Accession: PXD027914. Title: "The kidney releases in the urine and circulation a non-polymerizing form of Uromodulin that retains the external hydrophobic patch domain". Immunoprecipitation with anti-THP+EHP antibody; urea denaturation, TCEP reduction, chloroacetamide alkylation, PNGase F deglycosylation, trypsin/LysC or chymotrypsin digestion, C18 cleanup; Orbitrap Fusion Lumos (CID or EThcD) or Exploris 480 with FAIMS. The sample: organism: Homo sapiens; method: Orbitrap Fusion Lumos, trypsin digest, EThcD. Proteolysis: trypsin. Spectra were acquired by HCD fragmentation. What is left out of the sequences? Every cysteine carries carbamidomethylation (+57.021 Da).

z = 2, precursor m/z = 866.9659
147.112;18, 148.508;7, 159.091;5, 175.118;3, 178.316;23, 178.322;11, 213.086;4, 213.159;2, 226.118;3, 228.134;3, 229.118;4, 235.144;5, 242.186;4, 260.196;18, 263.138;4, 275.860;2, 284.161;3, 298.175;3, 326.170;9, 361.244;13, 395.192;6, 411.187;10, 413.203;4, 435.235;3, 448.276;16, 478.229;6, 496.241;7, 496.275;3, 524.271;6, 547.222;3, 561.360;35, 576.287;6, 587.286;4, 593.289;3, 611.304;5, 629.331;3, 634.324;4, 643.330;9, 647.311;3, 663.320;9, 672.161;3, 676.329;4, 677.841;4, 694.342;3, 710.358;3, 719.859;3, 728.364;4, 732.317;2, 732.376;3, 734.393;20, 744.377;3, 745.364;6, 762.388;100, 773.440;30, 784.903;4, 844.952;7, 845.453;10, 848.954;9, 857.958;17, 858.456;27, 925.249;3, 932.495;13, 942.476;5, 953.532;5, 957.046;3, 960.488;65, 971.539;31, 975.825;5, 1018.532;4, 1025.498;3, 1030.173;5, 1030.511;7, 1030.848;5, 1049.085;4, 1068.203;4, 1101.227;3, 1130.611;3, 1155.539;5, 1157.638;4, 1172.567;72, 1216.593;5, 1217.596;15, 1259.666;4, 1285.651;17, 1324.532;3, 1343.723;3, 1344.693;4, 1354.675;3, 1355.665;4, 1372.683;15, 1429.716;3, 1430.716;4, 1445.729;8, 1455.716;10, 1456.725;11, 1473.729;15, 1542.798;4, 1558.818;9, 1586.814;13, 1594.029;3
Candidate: RANSFSVPTPDLSTLK
Match confidence: 99%
Mods: none
Chemical formula: C76H125N21O25
Calculated mass: 1731.9155 Da
Explained intensity: 74%
Peaks accounted for:
* 147.112 = y1
* 260.196 = y2
* 361.244 = y3
* 448.276 = y4
* 561.360 = y5
* 773.440 = y7
* 971.539 = y9
* 1157.638 = y11
* 576.287 = b5
* 663.320 = b6
* 762.388 = b7
* 960.488 = b9
* 1172.567 = b11
* 1285.651 = b12
* 643.330 = b12++
* 1372.683 = b13
* 1473.729 = b14
* 1586.814 = b15
* 242.186 = y2-H2O
* 953.532 = y9-H2O
* 1558.818 = y15-H2O
* 744.377 = b7-H2O
* 745.364 = b7-NH3
* 942.476 = b9-H2O
* 1155.539 = b11-NH3
* 634.324 = b12-H2O++
* 1354.675 = b13-H2O
* 1355.665 = b13-NH3
* 677.841 = b13-H2O++
* 1455.716 = b14-H2O
* 728.364 = b14-H2O++
* 784.903 = b15-H2O++
* 734.393 = a7
* 932.495 = a9
* 1344.693 = a13
* 1445.729 = a14
* 857.958 = precursor-H2O++
* 858.456 = precursor-NH3++
* 213.086 = int PD
* 229.118 = int DL
* 284.161 = int SVP
* 298.175 = int VPT
* 326.170 = int PDL
* 411.187 = int PTPD
* 413.203 = int PDLS
* 524.271 = int PTPDL
* 611.304 = int PTPDLS
* 1456.725 = b14-H2O M+1